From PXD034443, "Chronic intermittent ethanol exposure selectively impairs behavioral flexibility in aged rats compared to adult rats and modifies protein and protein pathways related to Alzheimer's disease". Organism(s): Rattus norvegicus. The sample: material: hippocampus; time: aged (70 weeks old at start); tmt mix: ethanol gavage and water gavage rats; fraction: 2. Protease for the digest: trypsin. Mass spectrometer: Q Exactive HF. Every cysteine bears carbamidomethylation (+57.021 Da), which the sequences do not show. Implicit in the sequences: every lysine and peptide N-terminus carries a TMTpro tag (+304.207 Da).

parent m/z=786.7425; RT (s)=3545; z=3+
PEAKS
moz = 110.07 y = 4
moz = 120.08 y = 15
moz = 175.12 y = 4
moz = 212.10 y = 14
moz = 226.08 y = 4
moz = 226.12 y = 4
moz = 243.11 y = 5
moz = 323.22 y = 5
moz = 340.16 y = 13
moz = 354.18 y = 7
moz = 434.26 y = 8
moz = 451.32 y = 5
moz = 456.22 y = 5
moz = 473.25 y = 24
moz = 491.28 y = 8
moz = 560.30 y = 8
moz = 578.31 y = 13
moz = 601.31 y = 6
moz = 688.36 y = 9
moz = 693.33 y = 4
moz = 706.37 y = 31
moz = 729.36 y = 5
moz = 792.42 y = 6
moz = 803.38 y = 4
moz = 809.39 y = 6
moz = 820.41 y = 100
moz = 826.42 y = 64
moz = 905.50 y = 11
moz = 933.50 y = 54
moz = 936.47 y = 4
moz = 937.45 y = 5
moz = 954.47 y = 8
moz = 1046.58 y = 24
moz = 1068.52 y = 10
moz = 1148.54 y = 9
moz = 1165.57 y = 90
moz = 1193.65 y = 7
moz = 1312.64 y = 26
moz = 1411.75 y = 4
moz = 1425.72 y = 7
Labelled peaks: 820.41 = b5 | 1165.57 = y10 | 826.42 = y7 | 933.50 = b6 | 706.37 = b4 | 1312.64 = y11 | 473.25 = y4 | 1046.58 = b7 | 120.08 = immonium F | 212.10 = int(PN) | 578.31 = b3 | 340.16 = int(PNQ) | 905.50 = a6 | 1068.52 = y9 | 1148.54 = y10-NH3 | 688.36 = b4-H2O | 491.28 = b2 | 434.26 = b1 | 560.30 = b3-H2O | 954.47 = y8 | 1193.65 = b8 | 1425.72 = y12 | 354.18 = int(QPQ) | 809.39 = y7-NH3 | 601.31 = y5 | 792.42 = a5 | 937.45 = y8-NH3 | 456.22 = y4-NH3 | 729.36 = y6 | 243.11 = int(QN) | 803.38 = b5-NH3 | 226.12 = int(QP) | 936.47 = y8-H2O | 175.12 = y1 | 693.33 = int(PNQPQQ)
Interpretation: EGSQNLLFPNQPQQPNSR
Estimated confidence: secure
Mods: only the fixed ones | Theoretical neutral mass: 2357.2049 Da | Matched intensity: 97% | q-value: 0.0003 | Source protein: Roundabout guidance receptor 2 (Robo2, A0ABK0LCL0) | Taxon: Rattus norvegicus | Precursor neutral mass: 2357.206 Da